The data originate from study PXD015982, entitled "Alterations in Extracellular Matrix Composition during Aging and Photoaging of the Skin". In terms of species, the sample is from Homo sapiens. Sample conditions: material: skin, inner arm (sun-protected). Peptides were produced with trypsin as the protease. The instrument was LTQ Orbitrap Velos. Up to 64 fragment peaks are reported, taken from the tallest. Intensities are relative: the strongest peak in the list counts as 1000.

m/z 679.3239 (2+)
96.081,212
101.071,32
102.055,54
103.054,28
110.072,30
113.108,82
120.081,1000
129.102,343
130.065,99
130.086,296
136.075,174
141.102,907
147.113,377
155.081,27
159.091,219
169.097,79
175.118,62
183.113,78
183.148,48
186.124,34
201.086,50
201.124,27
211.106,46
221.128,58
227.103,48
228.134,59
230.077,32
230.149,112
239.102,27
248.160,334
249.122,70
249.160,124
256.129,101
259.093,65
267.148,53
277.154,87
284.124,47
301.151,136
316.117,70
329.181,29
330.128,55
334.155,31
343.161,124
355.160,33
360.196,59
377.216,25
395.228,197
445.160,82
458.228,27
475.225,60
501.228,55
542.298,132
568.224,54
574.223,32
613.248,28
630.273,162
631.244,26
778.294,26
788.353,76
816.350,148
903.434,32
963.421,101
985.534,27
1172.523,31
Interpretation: K[Carbamidomethyl]DAEEWFFTK
Posterior probability: 0.70
Not ruled out: [Carbamidomethyl]-KDAEEWFFTK (0.15)
Protein's organism: Homo sapiens; Neutral mass: 1356.633 Da
Annotated peaks (first sequence):
147.11: y1
248.16: y2
395.23: y3
542.30: y4
1172.52: y9
301.15: b2
501.23: b4
630.27: b5
816.35: b6
963.42: b7
129.10: y1-H2O
130.09: y1-NH3
230.15: y2-H2O
377.22: y3-H2O
284.12: b2-NH3
355.16: b3-NH3
613.25: b5-NH3
788.35: a6
201.09: internal AE
221.13: internal FT-CO
249.12: internal FT
259.09: internal EE
330.13: internal AEE
334.16: internal WF
445.16: internal DAEE
102.06: E immonium
120.08: F immonium
159.09: W immonium